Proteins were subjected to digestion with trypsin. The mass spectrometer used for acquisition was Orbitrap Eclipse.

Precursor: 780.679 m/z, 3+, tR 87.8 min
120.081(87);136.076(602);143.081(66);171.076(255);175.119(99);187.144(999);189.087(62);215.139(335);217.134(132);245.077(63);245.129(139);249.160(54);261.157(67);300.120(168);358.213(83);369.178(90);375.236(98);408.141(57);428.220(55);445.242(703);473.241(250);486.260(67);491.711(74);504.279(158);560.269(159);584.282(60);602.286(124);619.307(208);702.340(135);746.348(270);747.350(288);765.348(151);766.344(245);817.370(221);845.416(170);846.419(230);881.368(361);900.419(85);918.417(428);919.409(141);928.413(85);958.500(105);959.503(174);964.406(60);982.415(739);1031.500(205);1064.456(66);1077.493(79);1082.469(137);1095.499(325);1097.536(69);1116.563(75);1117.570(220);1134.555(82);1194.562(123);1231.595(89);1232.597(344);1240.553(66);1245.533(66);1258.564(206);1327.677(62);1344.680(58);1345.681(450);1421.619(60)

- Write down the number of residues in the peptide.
  It has 19 residues.

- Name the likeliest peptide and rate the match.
  STEPFLDEYYLTDM[Oxidation]DETVR
Probability correct: 99%

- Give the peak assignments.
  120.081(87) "Imm-F";136.076(602) "Imm-Y";143.081(66) "?";171.076(255) "b2-H2O";175.119(99) "y1";187.144(999) "?";189.087(62) "b2";215.139(335) "?";217.134(132) "?";245.077(63) "?";245.129(139) "?";249.160(54) "?";261.157(67) "?";300.120(168) "b3-H2O";358.213(83) "y3-NH3";369.178(90) "?";375.236(98) "y3";408.141(57) "int(DEY)";428.220(55) "?";445.242(703) "?";473.241(250) "int(PFLD)";486.260(67) "?";491.711(74) "y8^2";504.279(158) "y4";560.269(159) "?";584.282(60) "?";602.286(124) "int(PFLDE)";619.307(208) "y5";702.340(135) "y6-CH4SO";746.348(270) "?";747.350(288) "?";765.348(151) "int(PFLDEY)";766.344(245) "y6";817.370(221) "y7-CH4SO";845.416(170) "?";846.419(230) "?";881.368(361) "y7";900.419(85) "?";918.417(428) "y8-CH4SO";919.409(141) "b8";928.413(85) "?";958.500(105) "?";959.503(174) "?";964.406(60) "y8-H2O";982.415(739) "y8";1031.500(205) "y9-CH4SO";1064.456(66) "b9-H2O";1077.493(79) "y9-H2O";1082.469(137) "b9";1095.499(325) "y9";1097.536(69) "?";1116.563(75) "?";1117.570(220) "?";1134.555(82) "?";1194.562(123) "y10-CH4SO";1231.595(89) "?";1232.597(344) "?";1240.553(66) "y10-H2O";1245.533(66) "b10";1258.564(206) "y10";1327.677(62) "?";1344.680(58) "?";1345.681(450) "?";1421.619(60) "y11"
Likely co-fragmented peptide: TILDGTLVWDPSNK (2+), giving b2 215.139; y2 261.157; y4 445.242; y5 560.269; y6 746.348; y7 845.416; y8 958.500; y10 1116.563; y11 1231.595; y12 1344.680